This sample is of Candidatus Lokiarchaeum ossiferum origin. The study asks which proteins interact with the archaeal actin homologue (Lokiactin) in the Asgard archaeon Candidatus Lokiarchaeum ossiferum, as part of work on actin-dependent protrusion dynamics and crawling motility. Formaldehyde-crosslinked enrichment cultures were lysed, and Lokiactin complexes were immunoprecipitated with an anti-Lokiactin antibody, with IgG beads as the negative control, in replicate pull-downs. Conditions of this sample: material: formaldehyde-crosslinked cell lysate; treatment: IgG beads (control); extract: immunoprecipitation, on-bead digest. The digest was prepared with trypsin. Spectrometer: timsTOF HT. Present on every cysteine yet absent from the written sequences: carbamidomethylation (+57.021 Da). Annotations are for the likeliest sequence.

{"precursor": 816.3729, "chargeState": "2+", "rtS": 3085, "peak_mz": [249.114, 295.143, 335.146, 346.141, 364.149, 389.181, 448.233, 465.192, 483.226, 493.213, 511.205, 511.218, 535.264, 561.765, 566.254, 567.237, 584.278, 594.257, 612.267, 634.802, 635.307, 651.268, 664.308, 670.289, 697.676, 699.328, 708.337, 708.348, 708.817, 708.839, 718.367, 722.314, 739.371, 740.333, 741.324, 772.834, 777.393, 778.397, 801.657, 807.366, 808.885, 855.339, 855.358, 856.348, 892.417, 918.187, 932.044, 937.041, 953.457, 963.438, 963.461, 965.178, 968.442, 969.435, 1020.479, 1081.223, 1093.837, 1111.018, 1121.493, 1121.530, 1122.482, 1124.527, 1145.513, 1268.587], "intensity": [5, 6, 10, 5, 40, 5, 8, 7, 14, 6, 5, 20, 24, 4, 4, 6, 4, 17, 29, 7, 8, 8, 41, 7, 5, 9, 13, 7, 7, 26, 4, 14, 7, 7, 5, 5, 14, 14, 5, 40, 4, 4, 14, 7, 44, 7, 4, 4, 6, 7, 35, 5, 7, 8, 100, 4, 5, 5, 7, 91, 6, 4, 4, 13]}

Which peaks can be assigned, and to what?
335.146  y2
448.233  y3
535.264  y4
664.308  y5
777.393  y6
892.417  y7
963.461  y8
1020.479  y9
1121.530  y10
1268.587  y11
634.802  y11++
708.337  y12++
364.149  b3
511.218  b4
612.267  b5
740.333  b7
855.358  b8
968.442  b9
699.328  y12-H2O++
346.141  b3-H2O
493.213  b4-H2O
594.257  b5-H2O
651.268  b6-H2O
722.314  b7-H2O
483.226  a4
807.366  parent-H2O++
295.143  internal FF
635.307  y11++ isotope

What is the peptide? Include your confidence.
TDFFTGADIESLCR
Match confidence: 99%

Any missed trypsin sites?
There are none.